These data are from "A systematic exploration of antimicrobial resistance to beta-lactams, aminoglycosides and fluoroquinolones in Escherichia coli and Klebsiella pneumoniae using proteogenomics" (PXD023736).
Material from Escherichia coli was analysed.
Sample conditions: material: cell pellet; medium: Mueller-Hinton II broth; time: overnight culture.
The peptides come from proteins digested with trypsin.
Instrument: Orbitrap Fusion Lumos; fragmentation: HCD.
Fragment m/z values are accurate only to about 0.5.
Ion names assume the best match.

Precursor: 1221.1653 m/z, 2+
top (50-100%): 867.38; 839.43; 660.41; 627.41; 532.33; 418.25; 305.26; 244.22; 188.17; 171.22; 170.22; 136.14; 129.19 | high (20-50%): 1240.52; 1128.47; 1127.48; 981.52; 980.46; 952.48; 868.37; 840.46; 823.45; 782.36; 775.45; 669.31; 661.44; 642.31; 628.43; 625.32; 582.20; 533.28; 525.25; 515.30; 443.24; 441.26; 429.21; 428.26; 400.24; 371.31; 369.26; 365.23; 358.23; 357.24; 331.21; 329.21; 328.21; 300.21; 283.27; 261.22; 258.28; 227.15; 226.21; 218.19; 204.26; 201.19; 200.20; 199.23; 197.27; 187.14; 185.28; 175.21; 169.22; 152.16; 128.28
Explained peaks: 204.26 -> y2 +GK, 305.26 -> y3 +T, 418.25 -> y4 +L, 532.33 -> y5 +N, 660.41 -> y6 +K, 775.45 -> y7 +D, 199.23 -> b2 +VV, 400.24 -> b5 +SGG, 867.38 -> b9, 980.46 -> b10 +L, 1127.48 -> b11 +F, 1240.52 -> b12 +L, 129.19 -> y1-H2O, 258.28 -> a3, 839.43 -> a9, 952.48 -> a10, 533.28 -> y5+i, 661.44 -> y6+i, 868.37 -> b9+i, 1128.47 -> b11+i
Assignment: VVSGGTDNHLFLVDLVDKNLTGK (0.90)
Modified residues: none
Chemical formula: C108H177N29O35
Monoisotopic mass: 2440.2962 Da
Precursor error: +8.1 ppm
Share of listed intensity explained: 35%
Cleavages seen: 12 of 22
Source protein: Serine hydroxymethyltransferase (glyA, Q8XA55)
Location: 309-331
Species: Escherichia coli
Measured neutral mass: 2440.316 Da